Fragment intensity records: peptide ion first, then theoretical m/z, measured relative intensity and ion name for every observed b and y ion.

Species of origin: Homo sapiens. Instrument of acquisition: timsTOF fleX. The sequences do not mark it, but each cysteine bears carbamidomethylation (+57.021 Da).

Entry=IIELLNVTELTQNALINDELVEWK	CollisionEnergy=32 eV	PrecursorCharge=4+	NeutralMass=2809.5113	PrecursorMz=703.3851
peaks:
peak(333.19, 60) y2; peak(356.22, 60) b3; peak(462.23, 100) y3; peak(469.30, 80) b4; peak(561.30, 91) y4;
peak(582.39, 49) b5; peak(629.84, 77) y10^2; peak(665.36, 41) y11^2; peak(674.39, 35) y5; peak(696.43, 52) b6;
peak(795.50, 80) b7; peak(803.43, 62) y6; peak(836.93, 78) y14^2; peak(893.47, 81) y15^2; peak(918.46, 76) y7;
peak(1025.59, 27) b9; peak(1032.50, 42) y8; peak(1138.67, 26) b10; peak(1145.58, 66) y9; peak(1258.67, 12) y10;
peak(1329.70, 42) y11

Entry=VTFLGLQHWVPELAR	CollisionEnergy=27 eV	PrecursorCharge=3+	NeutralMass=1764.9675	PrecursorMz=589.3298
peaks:
peak(348.19, 68) b3; peak(461.28, 68) b4; peak(568.30, 62) y9^2; peak(585.34, 27) y5; peak(653.36, 100) y11^2;
peak(684.40, 71) y6; peak(709.90, 74) y12^2; peak(783.43, 85) y13^2; peak(833.96, 89) y14^2; peak(870.48, 63) y7;
peak(896.50, 23) b8; peak(1007.54, 13) y8; peak(1135.60, 67) y9; peak(1181.65, 93) b10

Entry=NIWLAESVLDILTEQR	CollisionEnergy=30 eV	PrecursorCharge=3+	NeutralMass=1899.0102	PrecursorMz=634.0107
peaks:
peak(303.18, 63) y2; peak(414.21, 74) b3; peak(432.22, 44) y3; peak(527.30, 41) b4; peak(533.27, 100) y4;
peak(646.35, 60) y5; peak(727.38, 60) b6; peak(759.44, 63) y6; peak(814.41, 19) b7; peak(836.95, 41) y14^2;
peak(874.46, 37) y7; peak(913.48, 55) b8; peak(987.55, 24) y8; peak(1026.56, 9) b9; peak(1086.62, 39) y9;
peak(1141.59, 56) b10; peak(1373.73, 32) y12

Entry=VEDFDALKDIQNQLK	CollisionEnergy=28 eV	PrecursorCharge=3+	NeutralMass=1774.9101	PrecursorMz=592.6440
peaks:
peak(229.12, 35) b2; peak(388.26, 66) y3; peak(502.30, 31) y4; peak(550.33, 57) y9^2; peak(585.85, 69) y10^2;
peak(630.36, 20) y5; peak(643.36, 50) y11^2; peak(716.89, 55) y12^2; peak(774.41, 100) y13^2; peak(838.93, 58) y14^2;
peak(858.47, 12) y7; peak(918.46, 47) b8; peak(986.56, 36) y8; peak(1099.65, 32) y9